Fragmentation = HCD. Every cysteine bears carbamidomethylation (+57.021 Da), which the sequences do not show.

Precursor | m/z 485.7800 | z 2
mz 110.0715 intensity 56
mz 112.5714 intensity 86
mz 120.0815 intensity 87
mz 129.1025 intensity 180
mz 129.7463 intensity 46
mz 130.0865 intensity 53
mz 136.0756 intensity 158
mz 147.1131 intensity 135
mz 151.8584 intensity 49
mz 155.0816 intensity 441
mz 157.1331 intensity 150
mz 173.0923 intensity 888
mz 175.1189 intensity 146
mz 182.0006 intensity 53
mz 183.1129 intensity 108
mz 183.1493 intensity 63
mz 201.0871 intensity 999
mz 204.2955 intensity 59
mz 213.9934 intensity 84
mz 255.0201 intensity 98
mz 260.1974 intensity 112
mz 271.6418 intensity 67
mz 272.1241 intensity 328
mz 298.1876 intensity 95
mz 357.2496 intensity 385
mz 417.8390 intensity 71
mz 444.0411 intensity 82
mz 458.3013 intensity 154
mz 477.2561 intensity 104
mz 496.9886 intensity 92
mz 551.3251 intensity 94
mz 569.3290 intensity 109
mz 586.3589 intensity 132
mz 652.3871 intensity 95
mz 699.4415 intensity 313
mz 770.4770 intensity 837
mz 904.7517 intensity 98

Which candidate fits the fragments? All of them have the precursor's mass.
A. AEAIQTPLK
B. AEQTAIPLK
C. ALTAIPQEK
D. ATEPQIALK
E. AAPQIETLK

Select A (AEAIQTPLK). Counting the matched b and y ions gives 9 for A, 5 for B, 1 for C, 3 for D and 2 for E.

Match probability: 99%
Identified fragments: b(2) 201.09 | a(2) 173.09 | y(7) 770.48 | y(3) 357.25 | b(3) 272.12 | y(6) 699.44 | y(1)-H2O 129.10 | y(4) 458.30 | y(1) 147.11 | y(5) 586.36 | y(2) 260.20 | y(5)-NH3 569.33 | y(1)-NH3 130.09